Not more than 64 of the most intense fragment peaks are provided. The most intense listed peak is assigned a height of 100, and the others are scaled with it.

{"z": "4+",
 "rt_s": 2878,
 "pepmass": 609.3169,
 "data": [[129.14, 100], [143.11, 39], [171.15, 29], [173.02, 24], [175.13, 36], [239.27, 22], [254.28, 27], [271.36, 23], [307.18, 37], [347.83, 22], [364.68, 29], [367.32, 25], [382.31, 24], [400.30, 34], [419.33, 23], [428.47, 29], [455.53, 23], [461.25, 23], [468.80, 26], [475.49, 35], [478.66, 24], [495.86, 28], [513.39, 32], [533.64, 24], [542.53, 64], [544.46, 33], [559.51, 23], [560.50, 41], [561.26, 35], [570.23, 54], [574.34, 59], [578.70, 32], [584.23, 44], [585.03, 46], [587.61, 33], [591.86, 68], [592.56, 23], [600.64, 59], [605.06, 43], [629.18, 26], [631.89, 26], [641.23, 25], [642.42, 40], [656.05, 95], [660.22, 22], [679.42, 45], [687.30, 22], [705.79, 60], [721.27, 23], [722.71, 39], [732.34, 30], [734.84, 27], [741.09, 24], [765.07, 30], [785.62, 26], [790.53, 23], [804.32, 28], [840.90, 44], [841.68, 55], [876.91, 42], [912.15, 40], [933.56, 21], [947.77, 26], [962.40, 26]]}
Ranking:
1. AAKELGIATVAVHSTADADAMHVR [99%]
Modifications: none
Molecular formula: C103H172N32O34S
Bonds covered: 14 of 23
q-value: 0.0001
Taxon: Methylorubrum extorquens
Order not shown by the fragments: L5-G6, H13-A18, D19-A20, M21-H22
Peak identities:
- y1+, 175.13
- y4+, 542.53
- y6++, 364.68
- y12++, 656.05
- y13++, 705.79
- y14++, 741.09
- y15++, 790.53
- y16++, 840.90
- y17++, 876.91
- y17+++, 585.03
- y20+++, 679.42
- y22+++, 765.07
- b2+, 143.11
- b3+, 271.36
- b4+, 400.30
- b6+, 570.23
- b9++, 428.47
- b22+++, 721.27
- b4-H2O+, 382.31
- b5+ or b11++, 513.39
- p-H2O++++, 605.06

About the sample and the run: Sample from Methylorubrum extorquens PA1. Cells lysed in 8 M urea by sonication, reduced with TCEP, alkylated with iodoacetamide, trypsin-digested, C18-desalted; nanoLC on a 50 cm EASY-Spray C18 column, Orbitrap Fusion DDA top-speed with HCD and ion-trap MS2. Sample details: strain: PA1; material: bacterial cells. Digestion enzyme: trypsin. The spectra come from Orbitrap Fusion, and fragmentation was by HCD. Fragment tolerance: 0.5 m/z.